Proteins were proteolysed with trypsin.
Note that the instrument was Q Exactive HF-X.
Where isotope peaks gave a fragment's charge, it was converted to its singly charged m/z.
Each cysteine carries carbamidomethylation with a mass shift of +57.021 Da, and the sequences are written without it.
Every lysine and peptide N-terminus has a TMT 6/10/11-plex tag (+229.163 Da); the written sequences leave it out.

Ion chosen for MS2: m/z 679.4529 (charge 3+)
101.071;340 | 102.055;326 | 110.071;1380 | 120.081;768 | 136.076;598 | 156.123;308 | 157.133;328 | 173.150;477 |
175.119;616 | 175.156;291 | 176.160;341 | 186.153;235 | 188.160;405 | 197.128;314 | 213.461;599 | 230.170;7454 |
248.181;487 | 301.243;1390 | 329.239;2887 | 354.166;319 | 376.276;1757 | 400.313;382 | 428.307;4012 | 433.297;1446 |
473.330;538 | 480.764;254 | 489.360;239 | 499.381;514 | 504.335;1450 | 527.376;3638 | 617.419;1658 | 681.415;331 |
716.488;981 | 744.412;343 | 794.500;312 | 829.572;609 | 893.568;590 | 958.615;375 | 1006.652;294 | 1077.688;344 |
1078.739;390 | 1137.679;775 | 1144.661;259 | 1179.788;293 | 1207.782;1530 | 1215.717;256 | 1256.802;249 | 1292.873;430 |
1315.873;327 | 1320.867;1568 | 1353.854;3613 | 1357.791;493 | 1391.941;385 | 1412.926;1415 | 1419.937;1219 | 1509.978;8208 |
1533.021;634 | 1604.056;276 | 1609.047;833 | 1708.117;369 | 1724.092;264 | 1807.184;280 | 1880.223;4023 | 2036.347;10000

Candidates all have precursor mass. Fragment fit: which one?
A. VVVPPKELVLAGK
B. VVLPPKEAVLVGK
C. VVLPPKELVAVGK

A.

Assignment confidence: very high, 99%
What each peak is: y1 (376.276), y2 (433.297), y3 (504.335), y4 (617.419), y5 (716.488), y6 (829.572), y7 (958.615), y8 (1315.873), y9 (1412.926), y10 (1509.978), y11 (1609.047), y12 (1708.117), b1 (329.239), b2 (428.307), b3 (527.376), b6 (1078.739), b7 (1207.782), b8 (1320.867), b9 (1419.937), b10 (1533.021), b11 (1604.056), a1 (301.243), a2 (400.313), a3 (499.381), a7 (1179.788), a8 (1292.873), a9 (1391.941), precursor (2036.347), internal VP (197.128), internal PPKE (681.415), internal PPKEL (794.500), internal PPKELV (893.568), imm. E (102.055), tag ion (230.170)